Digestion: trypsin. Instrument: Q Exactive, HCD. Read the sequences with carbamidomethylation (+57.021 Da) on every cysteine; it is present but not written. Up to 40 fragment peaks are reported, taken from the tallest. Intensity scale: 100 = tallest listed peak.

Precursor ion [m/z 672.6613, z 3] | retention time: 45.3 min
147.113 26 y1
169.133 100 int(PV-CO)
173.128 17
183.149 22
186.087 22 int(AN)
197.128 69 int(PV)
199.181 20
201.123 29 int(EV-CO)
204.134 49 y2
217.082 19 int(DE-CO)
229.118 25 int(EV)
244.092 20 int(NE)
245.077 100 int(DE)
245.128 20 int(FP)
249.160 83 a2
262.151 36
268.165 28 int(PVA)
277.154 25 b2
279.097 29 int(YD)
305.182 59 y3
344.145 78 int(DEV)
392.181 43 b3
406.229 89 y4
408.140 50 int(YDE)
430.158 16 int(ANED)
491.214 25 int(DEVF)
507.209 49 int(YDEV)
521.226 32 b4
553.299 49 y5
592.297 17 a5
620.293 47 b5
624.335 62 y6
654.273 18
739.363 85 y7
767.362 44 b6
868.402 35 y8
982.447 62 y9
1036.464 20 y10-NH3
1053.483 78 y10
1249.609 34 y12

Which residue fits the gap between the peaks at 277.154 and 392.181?
Subtraction gives 115.027, which matches the residue mass of aspartate (D) (115.027).

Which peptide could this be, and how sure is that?
IYDEVFPVANEDAFTTGK [confident]

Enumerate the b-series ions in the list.
b2, b3, b4, b5 and b6.

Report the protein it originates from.
cysteine synthase (cysK, C7GAZ8), residues 239 to 256.